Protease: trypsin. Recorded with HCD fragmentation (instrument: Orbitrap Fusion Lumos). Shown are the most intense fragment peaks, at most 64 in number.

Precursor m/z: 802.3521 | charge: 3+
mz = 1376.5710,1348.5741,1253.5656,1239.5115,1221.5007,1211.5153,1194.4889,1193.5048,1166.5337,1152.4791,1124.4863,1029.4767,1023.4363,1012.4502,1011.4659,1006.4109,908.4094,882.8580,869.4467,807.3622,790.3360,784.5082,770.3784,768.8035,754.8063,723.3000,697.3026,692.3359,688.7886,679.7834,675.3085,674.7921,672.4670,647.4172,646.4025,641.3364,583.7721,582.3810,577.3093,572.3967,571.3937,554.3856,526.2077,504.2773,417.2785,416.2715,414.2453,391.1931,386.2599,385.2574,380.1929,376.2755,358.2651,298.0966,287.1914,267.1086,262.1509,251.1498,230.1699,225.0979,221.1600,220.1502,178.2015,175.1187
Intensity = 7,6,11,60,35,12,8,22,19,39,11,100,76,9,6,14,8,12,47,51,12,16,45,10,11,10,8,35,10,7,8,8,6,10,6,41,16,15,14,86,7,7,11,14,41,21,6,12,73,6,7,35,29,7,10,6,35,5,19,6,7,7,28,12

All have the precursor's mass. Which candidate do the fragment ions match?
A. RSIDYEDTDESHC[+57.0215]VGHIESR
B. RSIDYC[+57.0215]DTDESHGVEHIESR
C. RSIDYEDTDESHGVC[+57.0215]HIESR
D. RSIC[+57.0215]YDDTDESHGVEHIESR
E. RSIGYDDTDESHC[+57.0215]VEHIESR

Result: E, RSIGYDDTDESHC[+57.0215]VEHIESR. Matched b and y ion counts: 6 for A, 9 for B, 6 for C, 9 for D and 23 for E.

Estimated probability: 0.99
Labelled peaks: 175.1187 y1; 225.0979 int SH; 251.1498 int HI; 262.1509 y2; 267.1086 int EH; 298.0966 int HC[+57.0215]; 380.1929 int EHI; 391.1931 y3; 414.2453 b4; 504.2773 y4; 526.2077 int HC[+57.0215]VE; 577.3093 b5; 583.7721 y9^2+; 641.3364 y5; 675.3085 b6-NH3; 679.7834 b12-H2O^2+; 688.7886 b12^2+; 692.3359 b6; 768.8035 b13^2+; 770.3784 y6; 790.3360 b7-NH3; 807.3622 b7; 869.4467 y7; 882.8580 b15^2+; 908.4094 b8; 1006.4109 b9-NH3; 1011.4659 y8-H2O; 1012.4502 y8-NH3; 1023.4363 b9; 1029.4767 y8; 1124.4863 a10; 1152.4791 b10; 1166.5337 y9; 1211.5153 a11; 1221.5007 b11-H2O; 1239.5115 b11; 1253.5656 y10; 1348.5741 a12; 1376.5710 b12